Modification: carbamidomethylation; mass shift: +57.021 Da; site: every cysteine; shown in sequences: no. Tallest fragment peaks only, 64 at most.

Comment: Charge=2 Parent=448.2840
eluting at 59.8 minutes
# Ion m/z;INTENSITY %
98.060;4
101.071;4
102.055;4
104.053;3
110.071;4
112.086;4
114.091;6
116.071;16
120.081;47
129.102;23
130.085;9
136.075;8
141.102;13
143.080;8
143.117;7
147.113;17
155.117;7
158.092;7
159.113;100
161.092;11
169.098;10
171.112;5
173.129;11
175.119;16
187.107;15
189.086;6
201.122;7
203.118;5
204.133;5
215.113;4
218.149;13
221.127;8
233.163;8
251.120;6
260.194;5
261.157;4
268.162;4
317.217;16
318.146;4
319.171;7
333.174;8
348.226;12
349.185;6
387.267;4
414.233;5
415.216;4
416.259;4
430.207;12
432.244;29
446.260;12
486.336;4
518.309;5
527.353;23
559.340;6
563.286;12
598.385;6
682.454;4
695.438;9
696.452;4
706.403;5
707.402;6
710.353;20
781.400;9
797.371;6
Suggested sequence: LSPAPLGIK
Est. probability: 99%
Chemical formula: C42H74N10O11
Precursor error: -0.5 ppm
Cleavages seen: 6 of 8
Source protein: 3-hydroxyacyl-coa dehydrogenase oxidoreductase protein (Rmet_0386, Q1LRF4)
Position in protein: 58-66
Species: Cupriavidus metallidurans
Marked peaks: y1 = 147.11, y2 = 260.19, y3 = 317.22, y5 = 527.35, y6 = 598.39, y7 = 695.44, y7++ = 348.23, b2 = 201.12, y1-H2O = 129.10, y1-NH3 = 130.09, a2 = 173.13

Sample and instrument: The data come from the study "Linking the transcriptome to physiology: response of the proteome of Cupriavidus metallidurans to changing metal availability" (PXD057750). This one is from Cupriavidus metallidurans CH34. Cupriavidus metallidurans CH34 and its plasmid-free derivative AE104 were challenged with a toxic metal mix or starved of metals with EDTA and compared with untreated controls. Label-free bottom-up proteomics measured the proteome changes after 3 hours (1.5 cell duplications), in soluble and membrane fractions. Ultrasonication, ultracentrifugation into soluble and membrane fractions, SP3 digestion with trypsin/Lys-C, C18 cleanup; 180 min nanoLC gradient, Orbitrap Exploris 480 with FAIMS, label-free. The proteins had been digested by trypsin. MS2 spectra: HCD, acquired on Orbitrap Exploris 480.